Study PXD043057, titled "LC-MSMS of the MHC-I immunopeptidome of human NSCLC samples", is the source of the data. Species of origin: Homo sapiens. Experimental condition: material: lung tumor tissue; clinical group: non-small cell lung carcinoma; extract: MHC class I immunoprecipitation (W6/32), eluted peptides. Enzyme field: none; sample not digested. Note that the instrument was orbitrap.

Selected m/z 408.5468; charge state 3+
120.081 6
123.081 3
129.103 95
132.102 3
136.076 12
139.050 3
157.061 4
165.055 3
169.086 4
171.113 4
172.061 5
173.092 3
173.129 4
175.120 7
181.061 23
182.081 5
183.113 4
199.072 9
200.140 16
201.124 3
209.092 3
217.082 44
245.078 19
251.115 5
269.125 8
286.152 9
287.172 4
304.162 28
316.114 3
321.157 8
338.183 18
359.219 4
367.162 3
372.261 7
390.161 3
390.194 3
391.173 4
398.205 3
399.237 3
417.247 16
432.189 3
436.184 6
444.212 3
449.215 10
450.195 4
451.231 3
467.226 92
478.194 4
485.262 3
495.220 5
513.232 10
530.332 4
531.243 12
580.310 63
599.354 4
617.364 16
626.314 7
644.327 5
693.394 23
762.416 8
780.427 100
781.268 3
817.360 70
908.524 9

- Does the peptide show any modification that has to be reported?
  None.

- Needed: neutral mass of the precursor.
  Multiplying (m/z − 1.00728) by 3 gives a neutral mass of 1222.619 Da.

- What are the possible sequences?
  {"DEAKSLIERY": "99%"}

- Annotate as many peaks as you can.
  136.076 Imm-Y, 173.129 int SL-CO, 182.081 y1, 183.113 int SL-H2O, 200.140 int AK, 201.124 int SL, 217.082 a2, 245.078 b2, 286.152 int ER, 287.172 int AKS, 316.114 b3, 321.157 y2-NH3, 338.183 y2, 399.237 int IER, 444.212 b4, 449.215 y3-H2O, 450.195 y3-NH3, 467.226 y3, 513.232 b5-H2O, 531.243 b5, 580.310 y4, 626.314 b6-H2O, 644.327 b6, 693.394 y5, 762.416 y6-H2O, 780.427 y6, 908.524 y7

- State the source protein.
  Replication factor C subunit 1 (RFC1, P35251), residues 424 to 433.

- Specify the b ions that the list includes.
  b2, b3, b4, b5 and b6.

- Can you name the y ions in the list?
  y1, y2, y3, y4, y5, y6 and y7.